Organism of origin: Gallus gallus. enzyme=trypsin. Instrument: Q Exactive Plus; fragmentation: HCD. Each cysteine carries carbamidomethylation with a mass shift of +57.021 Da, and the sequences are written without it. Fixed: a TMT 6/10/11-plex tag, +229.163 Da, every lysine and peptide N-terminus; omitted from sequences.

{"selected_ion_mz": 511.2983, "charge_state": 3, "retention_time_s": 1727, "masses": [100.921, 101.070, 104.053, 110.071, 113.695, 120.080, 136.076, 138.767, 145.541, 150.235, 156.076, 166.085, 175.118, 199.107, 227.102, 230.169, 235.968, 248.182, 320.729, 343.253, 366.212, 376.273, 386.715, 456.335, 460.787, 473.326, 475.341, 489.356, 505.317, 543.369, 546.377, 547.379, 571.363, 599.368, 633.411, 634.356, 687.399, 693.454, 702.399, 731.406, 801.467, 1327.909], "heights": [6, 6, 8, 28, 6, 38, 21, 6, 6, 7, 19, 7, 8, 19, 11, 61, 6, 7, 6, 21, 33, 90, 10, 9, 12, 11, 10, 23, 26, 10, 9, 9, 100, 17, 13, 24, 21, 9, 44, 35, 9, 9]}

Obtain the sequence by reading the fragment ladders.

The precursor appears at m/z 511.2983 with charge 3+; its neutral mass is 1530.873 Da.

y ions read from the C-terminal end; the starting point is water plus a proton (19.018):
y1 376.273: +357.255 = K(+229.16)
y2 505.317: +129.044 = E
y3 634.356: +129.039 = E
y4 731.406: +97.050 = P
Spacing between the final y ion and MH+: 800.47 = an open gap

b series, read from the N-terminus, starting from a proton (1.007):
b1 343.253: +342.246 = L/I with the terminal +229.16
b2 456.335: +113.082 = L/I
b3 571.363: +115.028 = a mass that would fit D
b4 702.399: +131.036 = M
b5 801.467: +99.068 = V

From these steps alone: LL{115.028}MVPEEK. Mass does not tell L from I, so L stands for either.

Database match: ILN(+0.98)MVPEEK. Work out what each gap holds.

115.028 = N(+0.98) (calculated 115.027)
The peptide's calculated mass is 1530.873 Da.

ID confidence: 99%
Annotation: immonium M (104.053), internal PE-CO (199.107), internal PE (227.102), cleaved tag (230.169), b1 (343.253), y4++ (366.212), y1 (376.273), b2 (456.335), y2 (505.317), a3 (543.369), b3 (571.363), y3 (634.356), b4 (702.399), y4 (731.406), b5 (801.467)